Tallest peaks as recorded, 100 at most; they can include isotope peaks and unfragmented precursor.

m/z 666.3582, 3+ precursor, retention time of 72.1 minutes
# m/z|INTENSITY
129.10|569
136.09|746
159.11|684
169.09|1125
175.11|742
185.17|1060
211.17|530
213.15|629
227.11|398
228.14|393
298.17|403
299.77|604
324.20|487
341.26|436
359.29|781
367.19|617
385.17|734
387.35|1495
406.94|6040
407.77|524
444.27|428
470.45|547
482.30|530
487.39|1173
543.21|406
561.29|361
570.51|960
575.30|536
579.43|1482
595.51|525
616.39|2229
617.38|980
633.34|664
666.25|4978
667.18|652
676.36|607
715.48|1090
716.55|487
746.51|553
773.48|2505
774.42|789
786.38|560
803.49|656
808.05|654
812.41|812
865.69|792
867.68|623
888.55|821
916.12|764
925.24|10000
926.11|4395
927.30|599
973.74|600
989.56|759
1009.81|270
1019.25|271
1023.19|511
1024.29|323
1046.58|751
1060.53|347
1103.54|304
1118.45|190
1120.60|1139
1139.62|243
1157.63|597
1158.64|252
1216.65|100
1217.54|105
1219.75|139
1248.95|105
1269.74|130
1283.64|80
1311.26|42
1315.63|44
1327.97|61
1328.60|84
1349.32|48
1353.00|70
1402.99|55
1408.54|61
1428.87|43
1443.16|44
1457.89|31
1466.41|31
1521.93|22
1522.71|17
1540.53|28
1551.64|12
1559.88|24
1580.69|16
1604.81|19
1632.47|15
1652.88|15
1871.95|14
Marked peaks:
175.11  y1+
575.30  y5+
676.36  y6+
773.48  y7+
387.35  y7++
888.55  y8+
989.56  y9+
1060.53  y10+
1157.63  y11+
579.43  y11++
159.11  b2+
185.17  b4++
482.30  b5+
595.51  b6+
1139.62  y11-H2O+
570.51  y11-H2O++
341.26  a4+
812.41  a9+
774.42  y7+ iso1
1158.64  y11+ iso1
Suggested sequence: ASPLLLSSAPATDPTDAITR
Est. probability: 99%
Modified residues: none | Monoisotopic mass: 1996.0477 Da | Share of listed intensity explained: 23% | Cleavages seen: 12 of 19 | Taxon: Mus musculus | Measured neutral mass: 1996.053 Da | Stretches of unproven order: A1-S2, P3-L4, S7-A9, D16-T19

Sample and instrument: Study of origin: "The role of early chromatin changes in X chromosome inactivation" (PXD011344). The material is from Mus musculus. Sample conditions: strain: TX1072 female embryonic stem cell line or derived clone; material: embryonic stem cell nuclear extract; extract: anti-FLAG immunoprecipitation, on-bead digest. The protein sample was treated with trypsin for digestion. Instrument and fragmentation method: Orbitrap Fusion, HCD. Expect fragment mass errors of up to 0.5 m/z.